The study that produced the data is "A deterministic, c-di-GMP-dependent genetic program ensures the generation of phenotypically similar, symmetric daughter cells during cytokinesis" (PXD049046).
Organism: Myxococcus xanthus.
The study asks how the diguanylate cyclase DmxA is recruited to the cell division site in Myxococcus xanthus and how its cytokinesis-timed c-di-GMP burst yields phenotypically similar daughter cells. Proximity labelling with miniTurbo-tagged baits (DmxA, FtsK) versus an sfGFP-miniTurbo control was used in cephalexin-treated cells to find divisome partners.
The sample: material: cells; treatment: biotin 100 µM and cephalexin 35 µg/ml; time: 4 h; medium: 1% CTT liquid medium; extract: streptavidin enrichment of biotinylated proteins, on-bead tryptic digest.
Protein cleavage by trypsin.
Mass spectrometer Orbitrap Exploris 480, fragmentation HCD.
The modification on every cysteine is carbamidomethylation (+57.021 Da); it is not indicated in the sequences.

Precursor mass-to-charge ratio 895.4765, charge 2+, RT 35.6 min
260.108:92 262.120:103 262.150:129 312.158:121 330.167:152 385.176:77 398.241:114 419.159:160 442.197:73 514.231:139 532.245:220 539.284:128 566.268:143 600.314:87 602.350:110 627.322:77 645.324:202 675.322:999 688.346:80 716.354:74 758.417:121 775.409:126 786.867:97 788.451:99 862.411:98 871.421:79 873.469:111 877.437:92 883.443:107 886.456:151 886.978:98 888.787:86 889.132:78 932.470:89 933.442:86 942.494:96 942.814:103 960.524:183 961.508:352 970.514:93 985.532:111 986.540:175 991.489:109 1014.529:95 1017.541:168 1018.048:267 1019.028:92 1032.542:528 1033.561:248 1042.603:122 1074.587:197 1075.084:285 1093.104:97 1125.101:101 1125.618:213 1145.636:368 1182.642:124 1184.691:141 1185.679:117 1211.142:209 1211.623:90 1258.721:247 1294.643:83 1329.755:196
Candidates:
#1 LSEMALLASVVHTYQK (prob. 99%)
Modifications: none
Formula: C80H132N20O24S
Calculated monoisotopic mass: 1788.9444 Da
Precursor error: -3.3 ppm
Share of listed intensity explained: 33%
Precursor neutral mass: 1788.938 Da
Order not fixed by the main ion series: L1-E3, S9-V10, V11-H12, T13-K16
Peak labels:
  539.284 y4
  775.409 y6 +VH
  961.508 y8 +SV
  1032.542 y9 +A
  1145.636 y10 +L
  1258.721 y11 +L
  1329.755 y12 +A
  330.167 b3 +LSE
  532.245 b5 +MA
  645.324 b6 +L
  758.417 b7 +L
  1014.529 y9-18
  312.158 b3-18
  514.231 b5-18
  627.322 b6-18
  886.978 precursor-17^2
  419.159 internal-SEMA